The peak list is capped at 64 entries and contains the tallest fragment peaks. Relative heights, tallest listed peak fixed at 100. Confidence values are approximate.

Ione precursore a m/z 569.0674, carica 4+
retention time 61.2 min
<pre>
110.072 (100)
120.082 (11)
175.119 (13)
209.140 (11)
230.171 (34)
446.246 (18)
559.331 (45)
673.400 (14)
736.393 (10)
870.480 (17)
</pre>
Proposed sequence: [TMT6plex]-ESLPVDLHVPFHSLQAVR [0.90]
Mods: a TMT 6/10/11-plex tag on the N-terminus; Formula: C101[13C]4H166N27[15N]O28; Monoisotopic mass: 2272.2531 Da; Mass error: -5.5 ppm; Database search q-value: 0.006; Protein: Carboxypeptidase A1 (cpa1, Q4VBJ2); Location: 59-76; Neutral mass: 2272.240 Da; Stretches of unproven order: E1-S2, P4-D6, L7-H12, S13-V17
Fragment assignments: 110.072: immonium H, 559.331: b3+, 230.171: whole tag, 446.246: b2+, 870.480: b6+, 673.400: y6+, 175.119: y1+, 120.082: immonium F

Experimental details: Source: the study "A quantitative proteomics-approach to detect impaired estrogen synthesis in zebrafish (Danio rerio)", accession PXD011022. Organism of origin: Danio rerio. Enzyme: trypsin. The instrument used was Q Exactive.